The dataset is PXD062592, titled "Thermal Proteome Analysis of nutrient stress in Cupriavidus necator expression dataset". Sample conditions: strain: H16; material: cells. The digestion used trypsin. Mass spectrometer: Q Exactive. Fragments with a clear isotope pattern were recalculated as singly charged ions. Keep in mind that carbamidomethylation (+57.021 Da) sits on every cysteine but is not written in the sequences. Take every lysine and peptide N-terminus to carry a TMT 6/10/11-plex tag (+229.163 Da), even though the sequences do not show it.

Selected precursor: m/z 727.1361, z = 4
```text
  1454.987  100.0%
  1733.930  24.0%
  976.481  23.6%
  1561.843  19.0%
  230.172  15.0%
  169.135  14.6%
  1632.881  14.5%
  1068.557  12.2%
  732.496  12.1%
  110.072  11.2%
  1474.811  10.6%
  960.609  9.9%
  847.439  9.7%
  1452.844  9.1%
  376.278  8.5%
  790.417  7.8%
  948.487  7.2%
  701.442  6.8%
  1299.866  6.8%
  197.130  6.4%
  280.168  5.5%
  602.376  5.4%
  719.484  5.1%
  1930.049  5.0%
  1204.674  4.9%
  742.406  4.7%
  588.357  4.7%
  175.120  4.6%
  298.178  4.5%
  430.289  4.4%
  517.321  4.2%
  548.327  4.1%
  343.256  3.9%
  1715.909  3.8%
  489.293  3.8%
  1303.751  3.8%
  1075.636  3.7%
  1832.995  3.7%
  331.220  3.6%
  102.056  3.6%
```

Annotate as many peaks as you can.
1733.93	y14
976.48	b8
1561.84	y12
230.17	intact tag
169.14	int. PV-CO
1632.88	y13
732.50	y4
1474.81	y11
960.61	y6
847.44	b7
376.28	y1
790.42	b6
948.49	a8
197.13	int. PV
280.17	int. PVT-H2O
1930.05	y16
1204.67	y8
588.36	b4
298.18	int. PVT
430.29	b2
517.32	b3
1715.91	y14-H2O
1303.75	y9
1075.64	y7
1833.00	y15
331.22	b1
102.06	E immonium

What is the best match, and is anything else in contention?
TVSASDGEPVTASGNVEDIDSIRK (confidence 99%)

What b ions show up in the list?
b1, b2, b3, b4, b6, b7 and b8.